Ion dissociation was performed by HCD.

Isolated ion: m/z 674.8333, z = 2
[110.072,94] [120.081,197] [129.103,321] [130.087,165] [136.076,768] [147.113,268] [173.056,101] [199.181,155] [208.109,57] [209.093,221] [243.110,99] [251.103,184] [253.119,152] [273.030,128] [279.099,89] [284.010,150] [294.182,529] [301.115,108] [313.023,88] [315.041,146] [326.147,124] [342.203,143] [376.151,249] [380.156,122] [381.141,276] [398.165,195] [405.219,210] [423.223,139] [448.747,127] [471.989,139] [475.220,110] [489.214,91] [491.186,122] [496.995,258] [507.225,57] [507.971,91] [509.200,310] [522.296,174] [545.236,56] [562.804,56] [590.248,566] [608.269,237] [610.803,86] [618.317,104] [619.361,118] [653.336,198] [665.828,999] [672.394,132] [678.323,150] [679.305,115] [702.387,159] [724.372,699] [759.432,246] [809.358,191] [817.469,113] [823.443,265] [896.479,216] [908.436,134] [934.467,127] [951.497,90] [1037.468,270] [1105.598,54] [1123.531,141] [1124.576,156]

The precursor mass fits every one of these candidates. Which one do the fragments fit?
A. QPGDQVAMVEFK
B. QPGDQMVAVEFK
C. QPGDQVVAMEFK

Answer: A
A count of matched b and y ions gives 11 for A, 9 for B and 9 for C.

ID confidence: 0.99
Annotated peaks:
147.113 → y1
294.182 → y2
423.223 → y3
522.296 → y4
653.336 → y5
724.372 → y6
823.443 → y7
951.497 → y8
1123.531 → y10
610.803 → y11²⁺
398.165 → b4
129.103 → y1-H2O
130.087 → y1-NH3
405.219 → y3-H2O
934.467 → y8-NH3
208.109 → b2-H2O
209.093 → b2-NH3
380.156 → b4-H2O
381.141 → b4-NH3
509.200 → b5-NH3
608.269 → b6-NH3
678.323 → b7-H2O
679.305 → b7-NH3
809.358 → b8-H2O
908.436 → b9-H2O
1037.468 → b10-H2O
665.828 → p-H2O²⁺
173.056 → internal GD
301.115 → internal GDQ
507.225 → internal MVEF
120.081 → Imm-F